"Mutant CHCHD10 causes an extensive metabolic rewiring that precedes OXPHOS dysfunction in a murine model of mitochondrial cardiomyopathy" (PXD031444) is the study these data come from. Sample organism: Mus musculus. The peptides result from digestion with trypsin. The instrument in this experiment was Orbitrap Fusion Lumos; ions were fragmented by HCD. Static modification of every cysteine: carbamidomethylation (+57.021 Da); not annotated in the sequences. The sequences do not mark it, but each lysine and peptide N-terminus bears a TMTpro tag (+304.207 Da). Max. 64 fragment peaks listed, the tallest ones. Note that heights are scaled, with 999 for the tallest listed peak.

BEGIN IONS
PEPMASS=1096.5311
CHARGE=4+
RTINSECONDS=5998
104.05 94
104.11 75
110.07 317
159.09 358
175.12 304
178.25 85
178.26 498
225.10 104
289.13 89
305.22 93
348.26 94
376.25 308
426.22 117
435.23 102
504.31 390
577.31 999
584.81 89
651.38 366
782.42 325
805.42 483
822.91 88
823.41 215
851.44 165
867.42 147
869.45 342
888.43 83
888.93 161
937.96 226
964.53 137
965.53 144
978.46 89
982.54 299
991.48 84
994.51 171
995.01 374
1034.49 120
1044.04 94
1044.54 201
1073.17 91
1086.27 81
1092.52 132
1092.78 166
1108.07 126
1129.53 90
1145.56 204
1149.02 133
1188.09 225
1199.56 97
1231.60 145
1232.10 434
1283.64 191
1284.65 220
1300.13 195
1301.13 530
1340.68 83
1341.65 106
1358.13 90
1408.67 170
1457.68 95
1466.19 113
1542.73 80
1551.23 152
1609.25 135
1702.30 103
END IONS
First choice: AQFMSLWDGLDTDHSCQVIVMGATNRPQDLDSAIMR
Match confidence: 99%
Modified residues: only the fixed ones | Theoretical neutral mass: 4382.0877 Da | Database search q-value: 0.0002 | From protein: Outer mitochondrial transmembrane helix translocase (Atad1, Q9D5T0) | Taxon: Mus musculus | Neutral mass: 4382.095 Da
Identified fragments: 104.05 [imm(M)]; 110.07 [imm(H)]; 159.09 [imm(W)]; 175.12 [y1+]; 225.10 [int HS]; 289.13 [y2-NH3+]; 305.22 [whole tag]; 348.26 [a1+]; 376.25 [b1+]; 504.31 [b2+]; 577.31 [y5+]; 651.38 [b3+]; 782.42 [b4+]; 805.42 [y7+]; 822.91 [y15++]; 851.44 [b5-H2O+]; 869.45 [b5+]; 888.43 [y16++]; 888.93 [y16++ M+1]; 937.96 [y17++]; 964.53 [b6-H2O+]; 965.53 [b6-H2O+ M+1]; 982.54 [b6+]; 994.51 [y18++]; 995.01 [y18++ M+1]; 1044.04 [y19++]; 1044.54 [y19++ M+1]; 1108.07 [y20++]; 1145.56 [y10+]; 1149.02 [b17++]; 1188.09 [y21++]; 1231.60 [y22++]; 1283.64 [b8+]; 1284.65 [y11-NH3+]; 1300.13 [y23++]